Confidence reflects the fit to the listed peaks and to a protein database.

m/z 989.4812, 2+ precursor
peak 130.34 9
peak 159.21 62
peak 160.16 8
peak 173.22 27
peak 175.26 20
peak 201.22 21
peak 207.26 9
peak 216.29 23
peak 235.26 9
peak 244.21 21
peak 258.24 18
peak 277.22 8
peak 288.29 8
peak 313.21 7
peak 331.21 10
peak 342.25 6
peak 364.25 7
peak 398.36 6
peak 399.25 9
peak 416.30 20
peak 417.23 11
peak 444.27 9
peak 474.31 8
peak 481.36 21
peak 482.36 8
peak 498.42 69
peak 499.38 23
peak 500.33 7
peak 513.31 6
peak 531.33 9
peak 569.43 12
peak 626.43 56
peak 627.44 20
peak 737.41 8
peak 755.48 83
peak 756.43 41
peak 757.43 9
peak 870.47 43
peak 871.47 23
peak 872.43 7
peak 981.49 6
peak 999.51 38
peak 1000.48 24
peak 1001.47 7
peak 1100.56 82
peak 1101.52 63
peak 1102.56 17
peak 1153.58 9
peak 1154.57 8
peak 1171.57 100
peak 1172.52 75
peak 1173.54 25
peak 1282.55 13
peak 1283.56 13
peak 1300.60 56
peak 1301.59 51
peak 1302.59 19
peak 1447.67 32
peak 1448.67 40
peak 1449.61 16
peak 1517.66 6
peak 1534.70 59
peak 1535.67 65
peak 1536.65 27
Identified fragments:
1171.57: y11
755.48: y7
1100.56: y10
1172.52: y11 13C
498.42: y4
1535.67: y14 13C
1101.52: y10 13C
159.21: Imm-W
1534.70: y14
1300.60: y12
626.43: y6
1301.59: y12 13C
870.47: y8
756.43: y7 13C
999.51: y9
1447.67: y13
173.22: a2
1000.48: y9 13C
871.47: y8 13C
499.38: y4 13C
481.36: y4-NH3
201.22: b2
416.30: a4
175.26: y1
627.44: y6 13C
258.24: b3
1282.55: y12-H2O
569.43: y5
531.33: b5
444.27: b4
1153.58: y11-H2O
288.29: y2
737.41: y7-H2O
482.36: y4-NH3 13C
1517.66: y14-NH3
981.49: y9-H2O
513.31: b5-H2O
First choice: SLGWSFEATEDEGAPLLR - near certain
Mods: none
Chemical formula: C88H132N22O30
Monoisotopic mass: 1976.9480 Da
Error: -0.1 ppm
Share of listed intensity explained: 79%
Cleavages seen: 15 of 17
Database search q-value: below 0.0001
Protein: Photosystem antenna protein-like (Tery_2483, Q111Y3)
Location: 31-48
Organism: Trichodesmium erythraeum
Order not shown by the fragments: S1-L2, P15-L16

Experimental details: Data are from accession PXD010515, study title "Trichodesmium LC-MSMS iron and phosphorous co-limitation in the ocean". Sampled organism(s): Trichodesmium erythraeum IMS101. Sample conditions: strain: IMS101. The enzyme used for digestion was trypsin. Spectrometer: Orbitrap Fusion. Expect fragment mass errors of up to 0.5 m/z.